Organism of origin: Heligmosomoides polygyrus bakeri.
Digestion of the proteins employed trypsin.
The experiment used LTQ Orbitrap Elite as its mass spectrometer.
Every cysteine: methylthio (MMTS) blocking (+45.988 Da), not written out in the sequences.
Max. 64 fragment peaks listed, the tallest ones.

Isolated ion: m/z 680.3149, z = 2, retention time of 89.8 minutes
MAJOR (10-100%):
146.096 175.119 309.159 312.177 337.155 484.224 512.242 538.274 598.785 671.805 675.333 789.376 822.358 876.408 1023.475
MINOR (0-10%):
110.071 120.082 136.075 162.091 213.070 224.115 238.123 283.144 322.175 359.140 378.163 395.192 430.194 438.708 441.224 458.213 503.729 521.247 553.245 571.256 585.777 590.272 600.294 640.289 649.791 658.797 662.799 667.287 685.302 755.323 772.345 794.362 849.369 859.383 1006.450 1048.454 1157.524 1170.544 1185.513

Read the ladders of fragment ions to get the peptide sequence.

Converting the precursor at m/z 680.3149 (2+) to neutral mass gives 1358.615 Da.

y ions in order from the C-terminus, measured from water plus a proton (19.018):
y1 175.119: +156.101 = R
y2 312.177: +137.058 = H
y3 441.224: +129.047 = E
y4 538.274: +97.050 = P
y5 675.333: +137.059 = H
y6 789.376: +114.043 = N
y7 876.408: +87.032 = S
y8 1023.475: +147.067 = F
y9 1170.544: +147.069 = F
Remainder from the last y ion to MH+: 189.08 = Y with the terminal +26.02

b ions: N-terminus first, starting mass one proton (1.007):
b ion 337.155: +336.148 = a gap (residues unknown)
b ion 484.224: +147.069 = F
b ion 571.256: +87.032 = S
b ion 685.302: +114.046 = N
b ion 822.358: +137.056 = H
b ion 1048.454: +226.096 = a gap that could be E + P
b ion 1185.513: +137.059 = H
From the end of the b ladder to the whole peptide (MH+, less water): 156.10 = R

For the matched peptide, [Delta:H(2)C(2)]-YFFSNHPEHR, the calculated mass is 1358.616 Da.

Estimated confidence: high, 90%
Fragment ions: y1 (175.119); y2 (312.177); y3 (441.224); y4 (538.274); y5 (675.333); y6 (789.376); y6²⁺ (395.192); y7 (876.408); y7²⁺ (438.708); y8 (1023.475); y8²⁺ (512.242); y9 (1170.544); y9²⁺ (585.777); b2 (337.155); b3 (484.224); b4 (571.256); b5 (685.302); b6 (822.358); b8 (1048.454); b9 (1185.513); y4-NH3 (521.247); y6-NH3 (772.345); y7-NH3 (859.383); y7-NH3²⁺ (430.194); y8-NH3 (1006.450); y8-NH3²⁺ (503.729); b4-H2O (553.245); b5-H2O (667.287); a1 (162.091); a2 (309.159); a6 (794.362); a9 (1157.524); precursor-NH3²⁺ (671.805); immonium H (110.071); immonium F (120.082); immonium Y (136.075)